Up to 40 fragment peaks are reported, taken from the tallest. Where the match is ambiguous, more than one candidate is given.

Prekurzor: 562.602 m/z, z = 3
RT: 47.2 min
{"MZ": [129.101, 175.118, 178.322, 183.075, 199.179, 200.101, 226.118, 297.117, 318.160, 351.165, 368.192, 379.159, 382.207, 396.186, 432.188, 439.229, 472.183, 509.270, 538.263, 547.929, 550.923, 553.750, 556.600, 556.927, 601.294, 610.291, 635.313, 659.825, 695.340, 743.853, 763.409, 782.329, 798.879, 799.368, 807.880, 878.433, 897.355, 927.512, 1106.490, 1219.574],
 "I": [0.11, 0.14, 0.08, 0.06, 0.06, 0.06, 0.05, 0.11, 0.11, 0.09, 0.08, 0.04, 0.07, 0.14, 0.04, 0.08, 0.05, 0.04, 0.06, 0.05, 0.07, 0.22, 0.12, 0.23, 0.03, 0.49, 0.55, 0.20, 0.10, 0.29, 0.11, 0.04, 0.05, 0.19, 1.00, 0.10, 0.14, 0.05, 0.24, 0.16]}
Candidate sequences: {"AQN[-17.0265]AVIC[+125.0477]DKPTFDR": "fairly high"}
Molecular formula: C73H112N20O24S
Theoretical neutral mass: 1684.7879 Da
Intensity explained: 82%
Bonds covered: 11 of 13
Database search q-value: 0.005
Measured neutral mass: 1684.784 Da
Residues whose order the peaks leave open: T11-D13
Explained peaks:
175.118 y1
183.075 b2-NH3
200.101 b2
297.117 b3
318.160 y5++
382.207 y6++
396.186 internal QN[-17.0265]AV
472.183 internal C[+125.0477]DK
538.263 y4
553.750 y8++
556.600 parent-H2O+++
556.927 parent-NH3+++
610.291 y9++
635.313 y5
659.825 y10++
695.340 y11++
743.853 y12++
763.409 y6
798.879 y13-H2O++
799.368 y13-NH3++
807.880 y13++
878.433 y7
1106.490 y8
1219.574 y9

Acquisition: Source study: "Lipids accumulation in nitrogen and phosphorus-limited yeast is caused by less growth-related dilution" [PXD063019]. The study's record names Yarrowia lipolytica and Rhodotorula toruloides. Recorded for this sample: strain: IFO0880; material: cells; method: label-free data-dependent acquisition, Orbitrap Fusion Lumos. Proteolysis: trypsin. Fragmentation mode: HCD.